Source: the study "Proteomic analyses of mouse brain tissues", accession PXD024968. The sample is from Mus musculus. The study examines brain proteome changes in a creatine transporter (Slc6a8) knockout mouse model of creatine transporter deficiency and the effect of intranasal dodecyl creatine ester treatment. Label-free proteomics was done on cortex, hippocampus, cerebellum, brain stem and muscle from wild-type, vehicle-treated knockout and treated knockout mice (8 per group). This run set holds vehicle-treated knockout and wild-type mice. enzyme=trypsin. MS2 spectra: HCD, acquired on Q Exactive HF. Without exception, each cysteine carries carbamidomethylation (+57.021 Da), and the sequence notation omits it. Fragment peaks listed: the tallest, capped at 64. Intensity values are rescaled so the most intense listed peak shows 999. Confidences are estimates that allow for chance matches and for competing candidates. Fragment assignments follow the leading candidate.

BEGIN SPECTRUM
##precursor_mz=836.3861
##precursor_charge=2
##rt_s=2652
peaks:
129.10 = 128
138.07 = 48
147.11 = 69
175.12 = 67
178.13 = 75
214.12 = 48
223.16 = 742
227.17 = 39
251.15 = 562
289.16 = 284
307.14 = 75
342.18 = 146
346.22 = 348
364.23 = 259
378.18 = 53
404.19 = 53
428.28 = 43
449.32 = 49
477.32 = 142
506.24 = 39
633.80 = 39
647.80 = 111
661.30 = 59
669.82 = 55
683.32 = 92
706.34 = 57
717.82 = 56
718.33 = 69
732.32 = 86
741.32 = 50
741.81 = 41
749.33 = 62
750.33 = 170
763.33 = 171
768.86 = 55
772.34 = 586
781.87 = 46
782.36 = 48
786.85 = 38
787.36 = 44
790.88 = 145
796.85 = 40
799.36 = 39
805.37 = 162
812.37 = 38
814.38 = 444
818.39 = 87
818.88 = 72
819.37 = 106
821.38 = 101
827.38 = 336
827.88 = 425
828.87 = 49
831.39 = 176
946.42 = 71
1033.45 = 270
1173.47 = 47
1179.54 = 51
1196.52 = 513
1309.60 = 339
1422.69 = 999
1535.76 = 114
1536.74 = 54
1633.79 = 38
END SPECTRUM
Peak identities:
- y1, 147.11
- y2, 307.14
- y3, 378.18
- y4, 506.24
- y6, 706.34
- y14^2+, 786.85
- b2, 214.12
- b3, 342.18
- y1-H2O, 129.10
- precursor-H2O^2+, 827.38
- precursor-NH3^2+, 827.88
Suggested sequence: VNQIGSVTESLQACK and a calcium ion in place of two protons (+37.947 Da), position not fixed by the fragments
Estimated confidence: unlikely
Next best: VNQIGSVTESIQACK plus a calcium ion in place of two protons (+37.947 Da), site not determined [unlikely]